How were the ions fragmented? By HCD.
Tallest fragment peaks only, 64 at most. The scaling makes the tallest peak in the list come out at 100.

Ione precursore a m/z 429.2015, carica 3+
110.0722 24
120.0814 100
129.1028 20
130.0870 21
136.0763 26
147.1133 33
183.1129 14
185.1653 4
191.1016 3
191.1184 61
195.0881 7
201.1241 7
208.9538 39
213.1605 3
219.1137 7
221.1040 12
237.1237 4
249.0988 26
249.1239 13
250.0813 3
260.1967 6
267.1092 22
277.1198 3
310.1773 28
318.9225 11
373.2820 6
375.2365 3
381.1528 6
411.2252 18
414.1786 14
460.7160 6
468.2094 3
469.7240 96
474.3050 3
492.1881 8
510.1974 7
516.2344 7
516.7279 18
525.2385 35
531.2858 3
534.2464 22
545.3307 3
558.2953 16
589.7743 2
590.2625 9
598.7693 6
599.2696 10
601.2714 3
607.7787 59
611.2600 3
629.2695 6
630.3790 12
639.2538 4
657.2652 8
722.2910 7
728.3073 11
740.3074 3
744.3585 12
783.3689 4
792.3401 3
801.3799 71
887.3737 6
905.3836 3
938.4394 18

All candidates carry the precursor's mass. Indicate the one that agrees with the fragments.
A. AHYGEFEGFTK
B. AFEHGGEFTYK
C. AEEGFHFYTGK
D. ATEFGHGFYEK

Pick B, AFEHGGEFTYK. For the b and y ions, the match counts are 2 for A, 12 for B, 2 for C and 2 for D.

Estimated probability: 99%
Peak assignments: imm(F) at 120.0814; y8^2+ at 469.7240; y7 at 801.3799; a2 at 191.1184; y10^2+ at 607.7787; y9-H2O^2+ at 525.2385; y1 at 147.1133; y2 at 310.1773; imm(Y) at 136.0763; EH-H2O internal at 249.0988; imm(H) at 110.0722; y9^2+ at 534.2464; EH internal at 267.1092; y1-NH3 at 130.0870; y1-H2O at 129.1028; y3 at 411.2252; y8 at 938.4394; y4 at 558.2953; FEH internal at 414.1786; FT internal at 249.1239; y6 at 744.3585; b7 at 728.3073; y10-NH3^2+ at 599.2696; b2 at 219.1137; HG internal at 195.0881; y10-H2O^2+ at 598.7693; EHGG internal at 381.1528; y8-H2O^2+ at 460.7160; y7-H2O at 783.3689; FE internal at 277.1198